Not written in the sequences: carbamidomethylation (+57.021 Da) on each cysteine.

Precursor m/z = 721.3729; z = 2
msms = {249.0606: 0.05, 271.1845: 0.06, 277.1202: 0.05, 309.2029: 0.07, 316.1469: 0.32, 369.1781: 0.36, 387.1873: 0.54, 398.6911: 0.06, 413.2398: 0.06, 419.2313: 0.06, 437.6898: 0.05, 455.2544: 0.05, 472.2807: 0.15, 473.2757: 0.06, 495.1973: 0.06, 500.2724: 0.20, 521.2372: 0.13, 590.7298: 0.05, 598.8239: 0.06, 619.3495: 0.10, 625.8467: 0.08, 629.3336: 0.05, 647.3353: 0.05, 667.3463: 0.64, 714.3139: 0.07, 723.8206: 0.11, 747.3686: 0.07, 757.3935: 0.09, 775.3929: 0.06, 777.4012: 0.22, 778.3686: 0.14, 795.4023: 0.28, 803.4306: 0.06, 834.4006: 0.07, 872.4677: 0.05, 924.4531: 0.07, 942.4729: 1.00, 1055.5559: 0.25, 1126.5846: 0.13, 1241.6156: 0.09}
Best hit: SLDALFQPFEFK
ID confidence: near certain, 99%
Formula: C70H100N14O19
Monoisotopic mass: 1440.7289 Da
Error: +1.6 ppm
Intensity explained: 77%
Backbone bonds with an ion: 6 of 11
Measured neutral mass: 1440.731 Da
Stretches of unproven order: S1-L2, P8-K12
Annotated peaks: 277.1202 is FE internal, 316.1469 is b3, 369.1781 is b4-H2O, 387.1873 is b4, 413.2398 is LDAL internal, 500.2724 is b5, 521.2372 is PFEF internal, 629.3336 is b6-H2O, 647.3353 is b6, 667.3463 is y5, 757.3935 is b7-H2O, 775.3929 is b7, 777.4012 is y6-H2O, 778.3686 is y6-NH3, 795.4023 is y6, 924.4531 is y7-H2O, 942.4729 is y7, 1055.5559 is y8, 1126.5846 is y9, 1241.6156 is y10

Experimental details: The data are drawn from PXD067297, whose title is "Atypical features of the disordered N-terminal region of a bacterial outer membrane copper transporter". Sampled organism(s): Caulobacter vibrioides NA1000. Conditions of this sample: strain: NA1000; medium: PYE. Cleaved with trypsin. For these measurements the instrument was timsTOF Pro.